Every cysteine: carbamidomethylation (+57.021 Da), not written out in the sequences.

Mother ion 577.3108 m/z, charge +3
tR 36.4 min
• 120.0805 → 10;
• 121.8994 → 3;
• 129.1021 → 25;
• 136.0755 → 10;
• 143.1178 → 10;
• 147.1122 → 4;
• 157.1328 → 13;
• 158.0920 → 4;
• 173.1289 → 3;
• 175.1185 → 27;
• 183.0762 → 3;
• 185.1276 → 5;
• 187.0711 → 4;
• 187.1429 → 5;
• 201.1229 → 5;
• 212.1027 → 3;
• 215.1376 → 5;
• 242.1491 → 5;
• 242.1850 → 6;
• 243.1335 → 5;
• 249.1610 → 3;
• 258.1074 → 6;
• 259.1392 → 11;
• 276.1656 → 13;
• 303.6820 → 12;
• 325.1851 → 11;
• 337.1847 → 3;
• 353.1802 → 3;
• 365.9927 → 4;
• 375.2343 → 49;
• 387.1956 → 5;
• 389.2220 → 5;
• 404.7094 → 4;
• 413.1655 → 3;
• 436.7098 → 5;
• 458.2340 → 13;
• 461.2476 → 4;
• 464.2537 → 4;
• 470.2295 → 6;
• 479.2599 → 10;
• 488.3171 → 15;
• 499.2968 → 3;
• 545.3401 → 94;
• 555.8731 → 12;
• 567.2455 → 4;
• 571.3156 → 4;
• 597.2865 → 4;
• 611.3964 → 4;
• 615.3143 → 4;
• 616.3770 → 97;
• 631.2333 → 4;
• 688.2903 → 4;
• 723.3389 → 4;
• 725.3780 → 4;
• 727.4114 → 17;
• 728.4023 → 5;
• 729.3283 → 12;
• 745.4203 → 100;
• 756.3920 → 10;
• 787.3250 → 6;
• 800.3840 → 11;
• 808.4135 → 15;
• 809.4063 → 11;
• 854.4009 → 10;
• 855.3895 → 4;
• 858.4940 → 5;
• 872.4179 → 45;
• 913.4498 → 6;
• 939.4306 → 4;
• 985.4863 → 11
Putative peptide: LKM[+15.9949]PEGEAIEAGIVTR, 0.98
Modified residues: oxidation on M3; Molecular formula: C74H128N20O25S; Calculated mass: 1728.9080 Da; Error: +1.5 ppm; Intensity explained: 70%; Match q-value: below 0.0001; Order not fixed by the main ion series: L1-K2, P4-E5, G6-A8
Peak assignments:
- y7, 745.4203
- y6, 616.3770
- y5, 545.3401
- y3, 375.2343
- b8, 872.4179
- y1, 175.1185
- y7-H2O, 727.4114
- y4, 488.3171
- b8-CH4SO, 808.4135
- y2, 276.1656
- int. AI-CO, 157.1328
- y2-NH3, 259.1392
- b9, 985.4863
- b8-H2O, 854.4009
- b2, 242.1850
- int. GEA, 258.1074
- int. VT, 201.1229
- y7-NH3, 728.4023
- b8^2+, 436.7098
- int. IE-CO, 215.1376
- int. AGI, 242.1491
- b3, 389.2220
- y8, 858.4940
- int. IE, 243.1335
- int. AI, 185.1276
- b5, 615.3143
- b8-NH3, 855.3895
- int. EG, 187.0711
- y1-NH3, 158.0920
- int. PEGEAI, 597.2865
- int. PEGE, 413.1655
- int. VT-CO, 173.1289

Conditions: Sample species: Burkholderia sp. H5.7(2011). Experimental condition: strain: SRS-46; genome: SAMN08567954; material: cells; treatment: untreated (no uranium); dose: 0 µM uranium; time: 1 day; medium: 4 M medium with 0.04% yeast extract. Proteolysis: trypsin. Which instrument? Q Exactive.